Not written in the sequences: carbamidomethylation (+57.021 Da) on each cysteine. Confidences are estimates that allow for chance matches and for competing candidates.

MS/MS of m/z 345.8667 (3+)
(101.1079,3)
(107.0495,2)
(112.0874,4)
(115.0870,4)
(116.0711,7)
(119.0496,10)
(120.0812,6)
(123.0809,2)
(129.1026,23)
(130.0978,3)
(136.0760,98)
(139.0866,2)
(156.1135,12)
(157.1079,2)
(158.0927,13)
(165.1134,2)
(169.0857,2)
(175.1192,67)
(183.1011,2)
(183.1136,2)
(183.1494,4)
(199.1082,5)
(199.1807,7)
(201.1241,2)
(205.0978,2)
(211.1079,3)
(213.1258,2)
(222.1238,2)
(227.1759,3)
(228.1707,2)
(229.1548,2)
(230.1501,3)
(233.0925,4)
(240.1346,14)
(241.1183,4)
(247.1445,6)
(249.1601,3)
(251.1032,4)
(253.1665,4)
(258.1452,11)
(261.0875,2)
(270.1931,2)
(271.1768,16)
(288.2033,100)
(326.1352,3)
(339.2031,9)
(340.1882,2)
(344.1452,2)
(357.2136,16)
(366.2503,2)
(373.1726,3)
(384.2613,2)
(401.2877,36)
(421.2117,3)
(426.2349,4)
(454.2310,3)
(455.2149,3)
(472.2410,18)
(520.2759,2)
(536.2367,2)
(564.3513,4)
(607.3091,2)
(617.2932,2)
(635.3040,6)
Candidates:
1) KEVDYLLR (confidence 50%)
2) KEVDYLIR (confidence 50%)
These differ only by I and L, which have the same mass.
Neutral mass: 1034.578 Da
Peaks accounted for (first sequence): [(175.1192, "y1"), (288.2033, "y2"), (401.2877, "y3"), (564.3513, "y4"), (258.1452, "b2"), (357.2136, "b3"), (472.2410, "b4"), (635.3040, "b5"), (157.1079, "y1-H2O"), (158.0927, "y1-NH3"), (270.1931, "y2-H2O"), (271.1768, "y2-NH3"), (384.2613, "y3-NH3"), (240.1346, "b2-H2O"), (241.1183, "b2-NH3"), (339.2031, "b3-H2O"), (454.2310, "b4-H2O"), (455.2149, "b4-NH3"), (617.2932, "b5-H2O"), (101.1079, "a1"), (230.1501, "a2"), (607.3091, "a5"), (199.1807, "int LL-CO"), (227.1759, "int LL"), (326.1352, "int EVD-H2O"), (344.1452, "int EVD"), (112.0874, "R-NH3 immonium"), (136.0760, "Y immonium")]

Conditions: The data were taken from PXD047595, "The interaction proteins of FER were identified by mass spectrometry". Species of origin: Arabidopsis thaliana. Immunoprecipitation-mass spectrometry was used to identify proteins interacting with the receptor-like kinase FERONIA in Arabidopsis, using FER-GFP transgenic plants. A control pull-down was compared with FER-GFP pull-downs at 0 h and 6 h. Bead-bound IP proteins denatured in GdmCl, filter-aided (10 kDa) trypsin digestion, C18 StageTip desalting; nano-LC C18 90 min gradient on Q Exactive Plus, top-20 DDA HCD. Peptides were produced with trypsin as the protease. Spectra from Q Exactive Plus, fragmentation method HCD.